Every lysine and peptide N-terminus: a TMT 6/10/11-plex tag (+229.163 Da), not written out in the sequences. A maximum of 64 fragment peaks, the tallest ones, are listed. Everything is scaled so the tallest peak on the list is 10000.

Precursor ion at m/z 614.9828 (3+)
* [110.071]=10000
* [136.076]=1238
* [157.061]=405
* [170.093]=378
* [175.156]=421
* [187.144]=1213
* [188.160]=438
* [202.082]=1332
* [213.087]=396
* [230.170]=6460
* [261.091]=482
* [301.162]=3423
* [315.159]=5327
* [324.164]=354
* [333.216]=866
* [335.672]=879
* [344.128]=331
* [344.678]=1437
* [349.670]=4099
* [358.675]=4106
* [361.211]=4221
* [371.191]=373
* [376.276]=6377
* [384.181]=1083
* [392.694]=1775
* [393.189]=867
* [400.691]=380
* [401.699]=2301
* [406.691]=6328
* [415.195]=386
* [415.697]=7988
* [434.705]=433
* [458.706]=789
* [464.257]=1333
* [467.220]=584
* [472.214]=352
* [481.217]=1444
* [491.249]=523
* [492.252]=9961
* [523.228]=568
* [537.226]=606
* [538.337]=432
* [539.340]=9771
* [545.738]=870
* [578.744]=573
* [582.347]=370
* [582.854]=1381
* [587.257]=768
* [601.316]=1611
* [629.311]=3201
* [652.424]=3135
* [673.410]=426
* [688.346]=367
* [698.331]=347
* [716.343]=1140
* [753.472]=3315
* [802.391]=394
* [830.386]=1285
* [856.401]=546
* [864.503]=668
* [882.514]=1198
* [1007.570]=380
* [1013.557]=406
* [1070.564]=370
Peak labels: y1 +K 376.276, y2 +Y 539.340, y3 +L 652.424, y4 +T 753.472, y5 +E 882.514, y6 +M 1013.557, b1 +M 361.211, b2 +M 492.252, b3 +H 629.311, b3++ 315.159, b4 +S 716.343, b4++ 358.675, b5 +N 830.386, b5++ 415.697, b6++ +M 481.217, b7++ +E 545.738, y5-H2O 864.503, b4-H2O 698.331, b4-H2O++ 349.670, b5-H2O++ 406.691, b6-H2O++ 472.214, b7-NH3++ 537.226, b8-H2O++ 587.257, a1 333.216, a2 464.257, a3 601.316, a4 688.346, a5 802.391, int(SN) 202.082, int(ME) 261.091, imm(H) 110.071, imm(Y) 136.076, tag ion 230.170
First choice: MMHSNMETLYK
Match confidence: secure, 99%
Modifications: only the fixed ones
Formula: C74[13C]8H133N17[15N]2O22S3
Mass error: +1.2 ppm
Intensity explained: 81%
Bond coverage: 10 of 10
Protein match: Protein diaphanous homolog 1 (DIAPH1, O60610)
Taxon: Homo sapiens
Order not shown by the fragments: none

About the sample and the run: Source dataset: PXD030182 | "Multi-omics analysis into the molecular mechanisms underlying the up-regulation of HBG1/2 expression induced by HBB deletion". Sample species: Homo sapiens. Experimental condition: strain: HUDEP2; material: cells; mixed conditions: wild type and HBB knockout. The sample was digested using trypsin. Acquired on LTQ Orbitrap with HCD.